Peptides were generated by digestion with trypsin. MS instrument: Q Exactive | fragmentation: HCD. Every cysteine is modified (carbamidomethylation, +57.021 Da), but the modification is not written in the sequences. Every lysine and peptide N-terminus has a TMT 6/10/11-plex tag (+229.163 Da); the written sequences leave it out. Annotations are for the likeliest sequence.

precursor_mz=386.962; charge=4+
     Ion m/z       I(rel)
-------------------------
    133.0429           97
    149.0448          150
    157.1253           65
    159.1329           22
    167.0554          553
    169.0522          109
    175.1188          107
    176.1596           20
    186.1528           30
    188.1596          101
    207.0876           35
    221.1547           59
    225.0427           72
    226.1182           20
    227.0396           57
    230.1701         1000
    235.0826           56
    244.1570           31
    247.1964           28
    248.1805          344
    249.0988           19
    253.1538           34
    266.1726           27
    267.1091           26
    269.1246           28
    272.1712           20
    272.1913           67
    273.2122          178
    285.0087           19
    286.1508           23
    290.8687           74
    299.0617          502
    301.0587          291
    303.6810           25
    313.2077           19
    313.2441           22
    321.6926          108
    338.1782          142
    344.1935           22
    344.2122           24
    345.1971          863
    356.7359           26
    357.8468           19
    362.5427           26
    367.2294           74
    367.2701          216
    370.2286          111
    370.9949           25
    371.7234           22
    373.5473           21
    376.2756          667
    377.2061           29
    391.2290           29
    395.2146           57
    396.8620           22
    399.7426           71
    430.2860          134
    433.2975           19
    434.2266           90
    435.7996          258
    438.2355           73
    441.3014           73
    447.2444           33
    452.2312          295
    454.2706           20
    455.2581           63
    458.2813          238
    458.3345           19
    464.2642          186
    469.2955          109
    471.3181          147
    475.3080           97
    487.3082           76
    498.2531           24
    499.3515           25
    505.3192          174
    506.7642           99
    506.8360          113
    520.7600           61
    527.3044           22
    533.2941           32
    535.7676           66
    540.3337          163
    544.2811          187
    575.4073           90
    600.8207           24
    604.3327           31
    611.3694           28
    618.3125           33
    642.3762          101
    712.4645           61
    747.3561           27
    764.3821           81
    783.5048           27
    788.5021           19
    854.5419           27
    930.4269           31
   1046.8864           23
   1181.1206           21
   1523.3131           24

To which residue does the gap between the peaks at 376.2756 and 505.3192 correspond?
The step is 129.0436; glutamate (E) has residue mass 129.0426 and matches it.

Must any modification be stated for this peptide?
No.

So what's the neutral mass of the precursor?
A neutral mass of 1543.819 Da follows from (m/z − 1.00728) × 4.

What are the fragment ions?
376.2756	y1
505.3192	y2
642.3762	y3
321.6926	y3++
399.7426	y4++
464.2642	y5++
544.2811	y6++
600.8207	y7++
345.1971	b1
458.2813	b2
618.3125	b3
747.3561	b4
452.2312	b5++
520.7600	b6++
487.3082	y2-H2O
244.1570	y2-H2O++
391.2290	y4-NH3++
455.2581	y5-H2O++
535.7676	y6-NH3++
430.2860	a2
133.0429	imm. C(cam)
230.1701	whole tag

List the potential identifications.
- DLCERHEK - firm, 99%

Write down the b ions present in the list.
b1, b2, b3, b4, b5 and b6.

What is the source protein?
Sorting nexin-8 (SNX8, Q9Y5X2), residues 329 to 336.

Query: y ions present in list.
y1, y2, y3, y4, y5, y6 and y7.